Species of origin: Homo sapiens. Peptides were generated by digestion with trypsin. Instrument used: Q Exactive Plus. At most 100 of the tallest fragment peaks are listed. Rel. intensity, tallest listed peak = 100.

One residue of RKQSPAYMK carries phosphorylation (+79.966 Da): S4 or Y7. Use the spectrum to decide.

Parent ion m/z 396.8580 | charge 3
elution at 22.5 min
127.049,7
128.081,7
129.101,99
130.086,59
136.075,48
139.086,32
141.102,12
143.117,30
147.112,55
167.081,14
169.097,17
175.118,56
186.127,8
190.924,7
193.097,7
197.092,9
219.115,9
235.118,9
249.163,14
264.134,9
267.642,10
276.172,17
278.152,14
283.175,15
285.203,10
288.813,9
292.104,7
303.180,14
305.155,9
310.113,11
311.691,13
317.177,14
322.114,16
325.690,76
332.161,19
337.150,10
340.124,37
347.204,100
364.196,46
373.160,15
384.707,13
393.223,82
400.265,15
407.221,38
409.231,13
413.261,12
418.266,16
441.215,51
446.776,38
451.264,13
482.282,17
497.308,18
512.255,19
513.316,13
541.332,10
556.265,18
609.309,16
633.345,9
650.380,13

So it is S4: RKQS[Phospho]PAYMK. ion(s): y3 at 441.215, y4 at 512.255 and y5 at 609.309 | fits: S4 | does not fit: Y7.

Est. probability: 99%
Peak labels: 129.101 y1-H2O; 130.086 y1-NH3; 136.075 immonium Y; 147.112 y1; 278.152 y2; 285.203 b2; 305.155 y5(2+); 325.690 b6-H3PO4(2+); 332.161 internal-PAY; 364.196 precursor-H3PO4(3+); 407.221 b7-H3PO4(2+); 413.261 b3; 441.215 y3; 482.282 b4-H3PO4; 512.255 y4; 609.309 y5; 650.380 b6-H3PO4